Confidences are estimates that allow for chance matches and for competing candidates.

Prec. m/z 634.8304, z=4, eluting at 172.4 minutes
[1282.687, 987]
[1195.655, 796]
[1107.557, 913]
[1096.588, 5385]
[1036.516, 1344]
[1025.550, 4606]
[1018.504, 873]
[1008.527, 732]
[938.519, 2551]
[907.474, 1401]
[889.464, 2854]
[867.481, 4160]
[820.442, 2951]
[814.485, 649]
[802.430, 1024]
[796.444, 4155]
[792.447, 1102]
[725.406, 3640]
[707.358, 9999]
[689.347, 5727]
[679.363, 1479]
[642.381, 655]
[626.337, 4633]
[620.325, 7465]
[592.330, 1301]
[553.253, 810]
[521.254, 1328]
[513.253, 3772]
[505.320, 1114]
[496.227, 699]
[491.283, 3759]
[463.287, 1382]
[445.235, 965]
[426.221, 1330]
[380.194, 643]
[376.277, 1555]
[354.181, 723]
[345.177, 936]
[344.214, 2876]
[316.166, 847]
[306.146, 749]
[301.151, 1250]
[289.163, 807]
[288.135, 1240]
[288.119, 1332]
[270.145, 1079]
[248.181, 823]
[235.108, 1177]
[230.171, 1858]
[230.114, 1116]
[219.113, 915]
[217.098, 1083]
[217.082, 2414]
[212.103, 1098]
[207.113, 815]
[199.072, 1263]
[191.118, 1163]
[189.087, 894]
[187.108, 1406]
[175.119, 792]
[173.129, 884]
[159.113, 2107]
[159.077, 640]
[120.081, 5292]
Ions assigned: 175.119 is y1 +R | 289.163 is y2 +N | 426.221 is y3 +H | 513.253 is y4 +S | 626.337 is y5 +L | 725.406 is y6 +V | 796.444 is y7 +A | 867.481 is y8 +A | 938.519 is y9 +A | 1025.550 is y10 +S | 1096.588 is y11 +A | 1195.655 is y12 +V | 1282.687 is y13 +S | 344.214 is b1 +(+229.16)-N | 491.283 is b2 +F | 620.325 is b3 +E | 707.358 is b4 +S | 820.442 is b5 +L | 907.474 is b6 +S | 1036.516 is b7 +E | 1107.557 is b8 +A | 496.227 is y4-17 | 1008.527 is y10-17 | 689.347 is b4-18 | 802.430 is b5-18 | 889.464 is b6-18 | 1018.504 is b7-18 | 463.287 is a2 | 592.330 is a3 | 679.363 is a4 | 792.447 is a5 | 159.077 is int. AS | 159.113 is int. SV-28 | 187.108 is int. SV | 189.087 is int. ES-28 | 191.118 is int. AF-28 | 199.072 is int. ES-18 | 207.113 is int. FS-28 | 212.103 is int. ASA-18 | 217.082 is int. ES | 217.098 is int. FS-18 | 219.113 is int. AF | 230.114 is int. ASA | 235.108 is int. FS | 288.119 is int. SEA | 288.135 is int. AFS-18 | 301.151 is int. ASAA | 306.146 is int. AFS | 345.177 is int. SVAS | 120.081 is imm. F | 230.171 is tag ion
Best hit: (+229.16)-NFESLSEAFSVASAAAVLSHNR
Match probability: 99%
Next best: -
Theoretical neutral mass: 2535.2921 Da; Precursor mass error: +0.2 ppm; From protein: Dolichyl-diphosphooligosaccharide--protein glycosyltransferase subunit 2 (RPN2, P04844); Protein positions: 245-266; Taxon: Homo sapiens; Measured neutral mass: 2535.292 Da; Order not fixed by the main ion series: none

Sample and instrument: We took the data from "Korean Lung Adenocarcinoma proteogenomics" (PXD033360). The biological source of the sample is Homo sapiens. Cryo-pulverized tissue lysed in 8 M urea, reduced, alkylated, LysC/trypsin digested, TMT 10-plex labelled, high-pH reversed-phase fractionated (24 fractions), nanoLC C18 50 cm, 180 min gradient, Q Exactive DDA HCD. Sample conditions: material: lung tissue; clinical group: never-smoker lung adenocarcinoma without EGFR or ALK alteration; extract: tryptic peptides, high-pH reversed-phase fraction, global proteome; fraction: 18. The proteins were cleaved with trypsin. Fragmentation by HCD; spectra measured on Q Exactive.